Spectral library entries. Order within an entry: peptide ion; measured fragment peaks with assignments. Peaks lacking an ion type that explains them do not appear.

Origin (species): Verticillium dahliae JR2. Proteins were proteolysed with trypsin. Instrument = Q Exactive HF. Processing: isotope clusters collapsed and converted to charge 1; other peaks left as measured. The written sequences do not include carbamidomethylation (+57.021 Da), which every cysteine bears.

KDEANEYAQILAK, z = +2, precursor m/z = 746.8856
129.10,3076 "y1-H2O"
130.09,799 "y1-NH3"
136.08,368 "imm Y"
147.11,1709 "y1"
200.10,270 "internal-AQ"
200.14,486 "y2-H2O"
201.12,133 "y2-NH3"
218.15,2514 "y2"
226.12,601 "b2-H2O"
227.10,208 "b2-NH3"
227.18,136 "internal-IL"
244.13,783 "b2"
245.08,186 "internal-DE"
313.19,149 "internal-AQI"
316.11,163 "internal-DEA"
331.23,1804 "y3"
355.16,277 "b3-H2O"
363.16,191 "internal-YAQ"
373.17,409 "b3"
426.19,188 "b4-H2O"
444.32,686 "y4"
476.25,117 "internal-YAQI"
541.23,358 "b5-NH3"
555.35,123 "y5-NH3"
558.26,160 "b5"
572.38,415 "y5"
573.27,122 "b10-NH3 2+"
643.41,795 "y6"
670.27,258 "b6-NH3"
687.30,506 "b6"
806.48,1104 "y7"
850.36,615 "b7"
904.37,174 "b8-NH3"
921.39,1128 "b8"
935.52,611 "y8"
1049.45,530 "b9"
1120.60,757 "y10"
1134.54,134 "a10"
1145.51,345 "b10-NH3"
1162.54,2191 "b10"
1249.65,740 "y11"
1258.59,136 "b11-NH3"
1275.62,619 "b11"
1346.66,554 "b12"
1364.67,1293 "y12"
1492.77,9999 "p"
Reliability: 0.99

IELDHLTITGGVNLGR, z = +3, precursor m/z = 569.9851
131.08,290 "internal-TG-CO"
158.09,268 "y1-NH3"
159.08,679 "internal-TG"
175.12,1396 "y1"
214.12,591 "internal-VN"
215.12,343 "y2-NH3"
215.14,4379 "a2"
216.10,693 "internal-TGG"
232.14,1435 "y2"
243.13,2531 "b2"
251.15,742 "internal-HL"
253.09,761 "internal-DH"
345.22,1274 "y3"
366.18,2171 "internal-LDH"
442.24,789 "y4-NH3"
459.27,5883 "y4"
467.22,303 "internal-DHLT"
479.26,729 "internal-LDHL"
495.22,859 "internal-ELDH"
558.34,1443 "y5"
580.31,1981 "a5"
608.30,2412 "b5"
615.36,3415 "y6"
672.38,9999 "y7"
721.39,1295 "b6"
773.43,7314 "y8"
804.42,3022 "b7-H2O"
822.44,3015 "b7"
886.50,1896 "y9"
917.50,556 "b8-H2O"
935.51,500 "b8"
987.56,2766 "y10"
1100.63,693 "y11"
1150.61,343 "b11"
Reliability: 0.99

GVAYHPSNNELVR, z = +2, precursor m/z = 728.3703
110.07,1960 "imm H"
129.10,558 "a2"
136.08,572 "imm Y"
157.10,705 "b2"
175.12,711 "y1"
228.13,1446 "b3"
235.12,395 "internal-HP"
273.13,276 "internal-YH-CO"
301.13,670 "internal-YH"
363.20,319 "a4"
372.17,361 "internal-AYH"
387.27,230 "y3"
391.20,133 "b4"
500.26,2176 "a5"
524.27,356 "y9-H2O 2+"
524.77,226 "y9-NH3 2+"
528.26,2239 "b5"
744.40,122 "y6"
831.44,622 "y7"
910.47,215 "y8-H2O"
911.46,334 "y8-NH3"
928.48,9999 "y8"
1065.54,2253 "y9"
1228.60,255 "y10"
1299.64,303 "y11"
Reliability: 0.99